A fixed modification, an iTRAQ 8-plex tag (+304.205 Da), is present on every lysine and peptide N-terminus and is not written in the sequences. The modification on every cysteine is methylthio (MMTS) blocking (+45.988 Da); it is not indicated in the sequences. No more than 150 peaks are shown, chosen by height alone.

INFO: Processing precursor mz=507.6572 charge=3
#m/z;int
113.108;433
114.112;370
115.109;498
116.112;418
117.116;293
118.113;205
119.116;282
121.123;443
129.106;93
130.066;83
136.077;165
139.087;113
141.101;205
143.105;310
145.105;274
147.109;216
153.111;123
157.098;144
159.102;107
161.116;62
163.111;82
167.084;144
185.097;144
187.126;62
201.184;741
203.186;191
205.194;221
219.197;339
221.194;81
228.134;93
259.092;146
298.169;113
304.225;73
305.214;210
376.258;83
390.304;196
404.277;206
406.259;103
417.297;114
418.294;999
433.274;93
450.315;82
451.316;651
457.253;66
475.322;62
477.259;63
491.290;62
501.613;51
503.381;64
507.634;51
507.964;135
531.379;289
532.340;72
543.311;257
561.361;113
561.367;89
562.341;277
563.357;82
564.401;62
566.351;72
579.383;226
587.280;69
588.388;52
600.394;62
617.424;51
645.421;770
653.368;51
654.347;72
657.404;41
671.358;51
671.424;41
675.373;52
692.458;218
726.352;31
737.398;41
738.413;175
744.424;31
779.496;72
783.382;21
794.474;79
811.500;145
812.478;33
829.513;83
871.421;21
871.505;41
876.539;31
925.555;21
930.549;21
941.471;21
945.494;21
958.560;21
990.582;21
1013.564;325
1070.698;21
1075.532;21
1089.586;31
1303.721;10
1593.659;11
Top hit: LLNPSLQK [99%]
Formula: C55[13C]14H121N17[15N]2O18
Calculated monoisotopic mass: 1519.9547 Da
Error: -3.3 ppm
Share of listed intensity explained: 49%
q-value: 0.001
Protein's organism: Homo sapiens
Observed mass: 1519.950 Da
Residues the ladder does not order: none
Peak labels: y_1 = 451.316, y_2 = 579.383, y_3 = 692.458, y_4 = 779.496, y_5 = 876.539, y_6 = 990.582, b_1 = 418.294, b_2 = 531.379, b_3 = 645.421, b_5 = 829.513, y_2-18 = 561.367, y_2-17 = 562.341, b_5-18 = 811.500, b_5-17 = 812.478, b_6-17 = 925.555, a_1 = 390.304, a_2 = 503.381, a_3 = 617.424, intact tag = 305.214, reporter ion = 113.108, reporter ion = 114.112, reporter ion = 115.109, reporter ion = 116.112, reporter ion = 117.116, reporter ion = 118.113, reporter ion = 119.116, reporter ion = 121.123

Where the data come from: Sample: Homo sapiens. The sample: strain: Calu-3; material: cells. Peptides were produced with trypsin as the protease. The measurements were made on TripleTOF 5600.